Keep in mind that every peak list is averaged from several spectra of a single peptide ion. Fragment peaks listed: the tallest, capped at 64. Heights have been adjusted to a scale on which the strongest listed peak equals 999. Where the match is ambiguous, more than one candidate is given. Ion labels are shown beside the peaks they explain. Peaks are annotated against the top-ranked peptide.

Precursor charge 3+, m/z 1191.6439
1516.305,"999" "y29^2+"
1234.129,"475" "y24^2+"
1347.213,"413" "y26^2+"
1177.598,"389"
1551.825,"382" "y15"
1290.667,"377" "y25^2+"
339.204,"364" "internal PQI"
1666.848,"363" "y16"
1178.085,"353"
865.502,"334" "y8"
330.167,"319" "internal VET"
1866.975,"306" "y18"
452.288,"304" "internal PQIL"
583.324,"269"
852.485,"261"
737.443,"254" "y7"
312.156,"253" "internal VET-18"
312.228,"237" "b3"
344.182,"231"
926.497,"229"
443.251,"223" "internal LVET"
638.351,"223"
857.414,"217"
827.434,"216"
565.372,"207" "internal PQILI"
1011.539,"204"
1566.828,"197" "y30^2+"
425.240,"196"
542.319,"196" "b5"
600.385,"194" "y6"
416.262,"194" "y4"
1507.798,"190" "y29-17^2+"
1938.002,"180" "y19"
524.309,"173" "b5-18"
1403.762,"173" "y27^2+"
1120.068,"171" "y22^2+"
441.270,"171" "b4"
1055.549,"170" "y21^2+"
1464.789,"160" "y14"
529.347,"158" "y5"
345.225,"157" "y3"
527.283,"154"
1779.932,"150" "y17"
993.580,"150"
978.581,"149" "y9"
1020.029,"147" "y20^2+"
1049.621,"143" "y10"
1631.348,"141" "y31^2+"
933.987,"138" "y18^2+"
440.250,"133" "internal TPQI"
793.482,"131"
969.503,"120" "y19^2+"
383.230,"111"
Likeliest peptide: VLVETPQILILDEATASIDSGTEQAIQHALAAVR (confidence 99%)
Calculated monoisotopic mass: 3571.9097 Da; Intensity explained: 74%; Protein match: Multidrug resistance-like ATP-binding protein MdlB (mdlB, P0AAG5); Residues: 490-523; Organism: Escherichia coli

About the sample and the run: Sample organism: Escherichia coli. The experiment used HCD for fragmentation.